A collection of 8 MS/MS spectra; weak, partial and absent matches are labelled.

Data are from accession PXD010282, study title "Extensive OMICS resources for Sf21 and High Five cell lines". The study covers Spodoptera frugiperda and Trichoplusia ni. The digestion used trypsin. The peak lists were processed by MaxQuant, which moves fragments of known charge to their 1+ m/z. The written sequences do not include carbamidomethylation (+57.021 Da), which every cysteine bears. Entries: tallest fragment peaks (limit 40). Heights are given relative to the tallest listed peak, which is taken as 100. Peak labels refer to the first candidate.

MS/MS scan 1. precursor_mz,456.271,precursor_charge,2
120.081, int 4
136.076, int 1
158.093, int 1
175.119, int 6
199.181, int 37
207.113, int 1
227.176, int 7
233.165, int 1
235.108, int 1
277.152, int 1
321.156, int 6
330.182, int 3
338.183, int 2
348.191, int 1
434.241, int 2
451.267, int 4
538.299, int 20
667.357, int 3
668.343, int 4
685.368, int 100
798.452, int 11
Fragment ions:
- y1, 175.119
- y2, 338.183
- y3, 451.267
- y4, 538.299
- y5, 685.368
- y6, 798.452
- b2, 227.176
- y1-NH3, 158.093
- y2-NH3, 321.156
- y3-NH3, 434.241
- y5-H2O, 667.357
- y5-NH3, 668.343
- a2, 199.181
- FS-CO internal, 207.113
- FS internal, 235.108
- IFS-H2O internal, 330.182
- IFS internal, 348.191
- F immonium, 120.081
- Y immonium, 136.076
ID: LIFSLYR
Conf.: 98%
Next best: -

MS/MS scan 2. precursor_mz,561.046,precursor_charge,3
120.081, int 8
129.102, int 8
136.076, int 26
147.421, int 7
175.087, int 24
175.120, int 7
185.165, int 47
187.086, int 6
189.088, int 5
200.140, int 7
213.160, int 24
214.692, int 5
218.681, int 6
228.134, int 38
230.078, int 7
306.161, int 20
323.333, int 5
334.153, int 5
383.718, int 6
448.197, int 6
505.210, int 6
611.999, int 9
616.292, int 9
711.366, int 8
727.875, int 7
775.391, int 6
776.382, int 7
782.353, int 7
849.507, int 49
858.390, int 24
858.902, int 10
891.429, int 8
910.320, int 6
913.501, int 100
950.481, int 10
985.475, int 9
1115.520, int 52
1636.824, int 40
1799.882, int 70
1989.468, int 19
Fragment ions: no ion series assigned
ID: none found

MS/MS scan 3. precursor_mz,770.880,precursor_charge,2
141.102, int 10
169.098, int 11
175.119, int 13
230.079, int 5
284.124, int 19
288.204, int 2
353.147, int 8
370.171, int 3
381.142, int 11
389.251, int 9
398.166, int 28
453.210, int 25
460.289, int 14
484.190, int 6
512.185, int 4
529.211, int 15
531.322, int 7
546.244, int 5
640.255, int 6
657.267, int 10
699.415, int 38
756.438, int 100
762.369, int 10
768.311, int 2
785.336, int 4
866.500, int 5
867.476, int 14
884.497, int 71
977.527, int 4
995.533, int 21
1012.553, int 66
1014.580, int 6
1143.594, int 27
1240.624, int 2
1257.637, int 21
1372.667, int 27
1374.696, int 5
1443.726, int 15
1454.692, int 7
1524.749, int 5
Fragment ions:
- y1, 175.119
- y2, 288.204
- y3, 389.251
- y4, 460.289
- y5, 531.322
- y7, 699.415
- y8, 756.438
- y9, 884.497
- y10, 1012.553
- y11, 1143.594
- y12, 1257.637
- y13, 1372.667
- b2, 169.098
- b3, 284.124
- b4, 398.166
- b5, 529.211
- b6, 657.267
- y9-NH3, 867.476
- y10-NH3, 995.533
- y12-NH3, 1240.624
- b4-NH3, 381.142
- b5-NH3, 512.185
- a2, 141.102
- a4, 370.171
- p-NH3++, 762.369
- DN internal, 230.079
ID: PADNMQQGPAAATLR
Conf.: 90%
Next best: -

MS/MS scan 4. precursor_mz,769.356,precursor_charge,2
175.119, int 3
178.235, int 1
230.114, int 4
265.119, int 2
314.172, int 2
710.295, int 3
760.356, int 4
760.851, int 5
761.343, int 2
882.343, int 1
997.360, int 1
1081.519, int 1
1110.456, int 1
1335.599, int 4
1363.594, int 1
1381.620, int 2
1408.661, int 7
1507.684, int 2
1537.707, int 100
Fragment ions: no ion series assigned
ID: unidentified

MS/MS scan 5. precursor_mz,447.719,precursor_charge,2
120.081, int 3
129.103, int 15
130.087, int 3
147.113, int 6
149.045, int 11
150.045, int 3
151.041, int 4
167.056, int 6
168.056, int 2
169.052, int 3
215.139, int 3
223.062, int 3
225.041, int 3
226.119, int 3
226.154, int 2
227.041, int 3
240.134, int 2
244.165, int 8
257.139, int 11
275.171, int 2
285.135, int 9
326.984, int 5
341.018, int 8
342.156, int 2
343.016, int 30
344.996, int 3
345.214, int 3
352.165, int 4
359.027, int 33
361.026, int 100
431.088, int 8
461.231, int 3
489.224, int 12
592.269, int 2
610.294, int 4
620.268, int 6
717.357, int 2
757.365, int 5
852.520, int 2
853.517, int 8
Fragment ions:
- y1, 147.113
- y2, 275.171
- y5, 610.294
- y6, 757.365
- b2, 285.135
- b3, 342.156
- b4, 489.224
- b5, 620.268
- y1-H2O, 129.103
- y1-NH3, 130.087
- a2, 257.139
- a4, 461.231
- a5, 592.269
- F immonium, 120.081
ID: HFGFMQK
Conf.: 95%
Next best: -

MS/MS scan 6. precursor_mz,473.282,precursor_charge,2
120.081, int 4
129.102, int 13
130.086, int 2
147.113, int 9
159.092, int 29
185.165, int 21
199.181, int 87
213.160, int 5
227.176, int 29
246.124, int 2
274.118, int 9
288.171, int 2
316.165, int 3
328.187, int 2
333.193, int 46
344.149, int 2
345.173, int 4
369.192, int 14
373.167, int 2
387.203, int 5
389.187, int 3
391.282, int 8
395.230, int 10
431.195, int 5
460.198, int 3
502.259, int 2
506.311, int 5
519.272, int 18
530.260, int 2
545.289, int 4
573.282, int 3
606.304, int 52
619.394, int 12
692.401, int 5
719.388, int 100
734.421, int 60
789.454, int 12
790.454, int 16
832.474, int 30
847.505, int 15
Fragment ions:
- y1, 147.113
- y2, 333.193
- y3, 519.272
- y4, 606.304
- y5, 719.388
- y6, 832.474
- b2, 227.176
- y1-H2O, 129.102
- y1-NH3, 130.086
- y2-NH3, 316.165
- a2, 199.181
- SW-CO internal, 246.124
- SW internal, 274.118
- WW-CO internal, 345.173
- ISW-H2O internal, 369.192
- WW internal, 373.167
- ISW internal, 387.203
- SWW internal, 460.198
- ISWW internal, 573.282
- W immonium, 159.092
ID: LLISWWK
Conf.: 95%
Next best: -

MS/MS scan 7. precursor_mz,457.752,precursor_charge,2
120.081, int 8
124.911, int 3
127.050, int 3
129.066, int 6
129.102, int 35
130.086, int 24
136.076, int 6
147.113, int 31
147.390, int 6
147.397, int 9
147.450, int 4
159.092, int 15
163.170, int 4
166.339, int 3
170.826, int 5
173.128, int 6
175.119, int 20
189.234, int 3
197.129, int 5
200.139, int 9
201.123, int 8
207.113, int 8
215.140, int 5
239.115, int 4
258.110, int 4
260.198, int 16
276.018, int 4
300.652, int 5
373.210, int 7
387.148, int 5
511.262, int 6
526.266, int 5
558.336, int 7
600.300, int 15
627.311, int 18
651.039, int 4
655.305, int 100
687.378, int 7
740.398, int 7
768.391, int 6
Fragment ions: no ion series assigned
ID: unassigned

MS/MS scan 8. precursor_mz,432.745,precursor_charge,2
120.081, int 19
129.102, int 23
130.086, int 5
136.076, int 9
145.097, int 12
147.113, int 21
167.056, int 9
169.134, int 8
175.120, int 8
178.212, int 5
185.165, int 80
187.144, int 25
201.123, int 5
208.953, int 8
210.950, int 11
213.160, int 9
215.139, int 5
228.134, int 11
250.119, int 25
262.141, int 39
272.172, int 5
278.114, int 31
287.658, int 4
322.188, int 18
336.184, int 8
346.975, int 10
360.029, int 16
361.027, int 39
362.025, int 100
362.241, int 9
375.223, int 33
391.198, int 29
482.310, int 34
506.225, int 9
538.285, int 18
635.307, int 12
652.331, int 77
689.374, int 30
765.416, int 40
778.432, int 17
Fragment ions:
- y1, 147.113
- y2, 262.141
- y3, 375.223
- y4, 538.285
- y5, 652.331
- y6, 765.416
- b2, 213.160
- y1-H2O, 129.102
- y1-NH3, 130.086
- y5-NH3, 635.307
- a2, 185.165
- INY internal, 391.198
- NYLD internal, 506.225
- Y immonium, 136.076
ID: VINYLDK
Conf.: 95%
Next best: -